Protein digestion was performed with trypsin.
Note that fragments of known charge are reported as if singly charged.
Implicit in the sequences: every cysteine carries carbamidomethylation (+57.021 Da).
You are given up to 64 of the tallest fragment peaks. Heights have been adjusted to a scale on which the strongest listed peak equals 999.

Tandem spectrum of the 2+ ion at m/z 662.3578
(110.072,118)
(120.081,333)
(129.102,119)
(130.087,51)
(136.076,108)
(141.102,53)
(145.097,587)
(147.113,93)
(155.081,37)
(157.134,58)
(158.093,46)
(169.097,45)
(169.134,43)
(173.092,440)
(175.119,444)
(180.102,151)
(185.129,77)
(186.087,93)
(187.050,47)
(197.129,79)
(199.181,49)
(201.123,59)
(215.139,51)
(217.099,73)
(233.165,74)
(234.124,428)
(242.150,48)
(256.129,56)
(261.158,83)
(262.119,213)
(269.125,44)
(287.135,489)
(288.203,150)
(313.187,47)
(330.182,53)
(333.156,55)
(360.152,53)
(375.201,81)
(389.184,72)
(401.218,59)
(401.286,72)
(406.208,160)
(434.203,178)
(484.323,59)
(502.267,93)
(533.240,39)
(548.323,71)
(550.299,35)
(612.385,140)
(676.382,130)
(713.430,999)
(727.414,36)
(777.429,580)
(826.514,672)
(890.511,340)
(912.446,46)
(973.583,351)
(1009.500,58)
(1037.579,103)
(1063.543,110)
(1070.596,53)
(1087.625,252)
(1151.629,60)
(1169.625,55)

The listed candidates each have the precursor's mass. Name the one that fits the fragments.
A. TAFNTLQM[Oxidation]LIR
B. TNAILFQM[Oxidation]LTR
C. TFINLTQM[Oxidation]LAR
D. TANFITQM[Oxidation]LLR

Choice D (TANFITQM[Oxidation]LLR). Matched b and y fragment ions: 9 for A, 4 for B, 1 for C and 12 for D.

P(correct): 0.99
Peak annotations: 713.430 y(6)-CH4SO+, 826.514 y(7)-CH4SO+, 145.097 a(2)+, 777.429 y(6)+, 287.135 b(3)+, 175.119 y(1)+, 173.092 b(2)+, 234.124 int. NF-CO, 973.583 y(8)-CH4SO+, 890.511 y(7)+, 120.081 immonium F, 1087.625 y(9)-CH4SO+, 262.119 int. NF, 434.203 b(4)+, 406.208 a(4)+, 288.203 y(2)+, 612.385 y(5)-CH4SO+, 676.382 y(5)+, 1037.579 y(8)+, 186.087 int. AN, 502.267 int. QM[Oxidation]LL, 261.158 int. FI, 375.201 int. NFI, 197.129 int. IT-H2O, 233.165 int. FI-CO, 389.184 int. QM[Oxidation]L, 401.286 y(3)+, 548.323 y(4)+, 1151.629 y(9)+, 484.323 y(4)-CH4SO+, 333.156 int. ANF, 330.182 y(5)-NH3++, 215.139 int. IT, 158.093 y(1)-NH3+, 269.125 b(3)-H2O+, 155.081 b(2)-H2O+